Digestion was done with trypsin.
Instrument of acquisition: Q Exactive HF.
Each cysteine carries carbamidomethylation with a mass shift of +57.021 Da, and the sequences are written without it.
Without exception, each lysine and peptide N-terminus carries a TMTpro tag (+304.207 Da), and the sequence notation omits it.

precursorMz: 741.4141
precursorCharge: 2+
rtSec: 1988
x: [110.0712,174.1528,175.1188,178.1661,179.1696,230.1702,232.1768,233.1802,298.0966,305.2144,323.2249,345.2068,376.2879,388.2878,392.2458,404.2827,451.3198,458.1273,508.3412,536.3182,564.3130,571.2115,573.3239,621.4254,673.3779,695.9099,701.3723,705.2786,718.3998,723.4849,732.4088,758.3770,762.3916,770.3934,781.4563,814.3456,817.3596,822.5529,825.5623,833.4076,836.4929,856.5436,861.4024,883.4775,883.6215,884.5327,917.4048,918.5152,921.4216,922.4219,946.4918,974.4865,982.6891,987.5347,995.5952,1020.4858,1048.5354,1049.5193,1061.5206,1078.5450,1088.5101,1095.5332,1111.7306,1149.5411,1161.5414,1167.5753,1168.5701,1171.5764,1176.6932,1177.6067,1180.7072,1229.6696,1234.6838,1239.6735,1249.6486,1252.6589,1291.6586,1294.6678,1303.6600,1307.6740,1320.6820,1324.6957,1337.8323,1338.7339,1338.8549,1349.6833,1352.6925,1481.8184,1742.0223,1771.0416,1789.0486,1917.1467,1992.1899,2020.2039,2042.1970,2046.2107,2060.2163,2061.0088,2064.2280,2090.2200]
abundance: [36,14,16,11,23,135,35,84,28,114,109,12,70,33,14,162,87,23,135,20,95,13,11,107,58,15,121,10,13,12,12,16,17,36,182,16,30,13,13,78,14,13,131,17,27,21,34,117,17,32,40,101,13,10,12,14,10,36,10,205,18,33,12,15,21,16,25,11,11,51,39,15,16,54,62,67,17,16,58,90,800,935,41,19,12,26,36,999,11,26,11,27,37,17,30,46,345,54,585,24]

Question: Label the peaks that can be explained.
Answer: 451.3198 (y1 +K) | 508.3412 (y2 +G) | 621.4254 (y3 +L) | 781.4563 (y4 +C) | 918.5152 (y5 +H) | 1078.5450 (y6 +C) | 404.2827 (b1 +V) | 564.3130 (b2 +C) | 701.3723 (b3 +H) | 861.4024 (b4 +C) | 974.4865 (b5 +L) | 1061.5206 (y6-NH3) | 376.2879 (a1) | 536.3182 (a2) | 673.3779 (a3) | 833.4076 (a4) | 946.4918 (a5) | 732.4088 (precursor-H2O++) | 1481.8184 (precursor) | 458.1273 (int CHC) | 571.2115 (int CHCL) | 110.0712 (H immonium) | 305.2144 (whole tag)

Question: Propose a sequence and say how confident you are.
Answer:
1. VCHCLGK (prob. 0.99)

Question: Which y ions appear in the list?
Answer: y1, y2, y3, y4, y5 and y6.

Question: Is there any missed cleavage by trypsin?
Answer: It has none.